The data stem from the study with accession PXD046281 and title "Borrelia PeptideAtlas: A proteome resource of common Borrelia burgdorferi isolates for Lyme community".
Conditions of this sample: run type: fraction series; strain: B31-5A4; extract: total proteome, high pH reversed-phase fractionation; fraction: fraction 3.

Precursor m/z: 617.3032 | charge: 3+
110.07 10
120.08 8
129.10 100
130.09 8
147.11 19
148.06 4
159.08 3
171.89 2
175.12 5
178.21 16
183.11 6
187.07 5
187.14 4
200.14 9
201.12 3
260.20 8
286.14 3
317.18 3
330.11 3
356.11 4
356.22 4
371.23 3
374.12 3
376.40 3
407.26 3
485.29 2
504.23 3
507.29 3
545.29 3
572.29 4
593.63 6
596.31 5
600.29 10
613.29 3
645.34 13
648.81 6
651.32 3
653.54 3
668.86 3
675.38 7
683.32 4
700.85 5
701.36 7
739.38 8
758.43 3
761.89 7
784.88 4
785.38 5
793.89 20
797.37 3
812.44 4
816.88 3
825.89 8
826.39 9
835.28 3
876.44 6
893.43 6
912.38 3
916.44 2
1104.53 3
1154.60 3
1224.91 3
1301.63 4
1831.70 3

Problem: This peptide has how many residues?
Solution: Number of residues: 16.

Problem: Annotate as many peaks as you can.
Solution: 147.11 y1+ +K, 260.20 y2+ +L, 407.26 y3+ +F, 739.38 y6+ +GQM[Oxidation], 876.44 y7+ +H, 683.32 y11++, 797.37 y13++ +EV, 825.89 y14++ +G, 593.63 y15+++ +K, 200.14 b2+ +AK, 648.81 b12++, 129.10 y1-H2O+, 130.09 y1-NH3+, 675.38 y6-CH4SO+, 812.44 y7-CH4SO+, 1154.60 y10-CH4SO+, 1301.63 y11-CH4SO+, 651.32 y11-CH4SO++, 793.89 y14-CH4SO++, 816.88 y14-H2O++, 183.11 b2-NH3+, 120.08 b3-H2O++, 286.14 int. GEV, 110.07 H immonium, 826.39 y14++ isotope

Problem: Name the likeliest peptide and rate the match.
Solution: AKGEVM[Oxidation]DLNHGQM[Oxidation]FLK (confidence 0.99)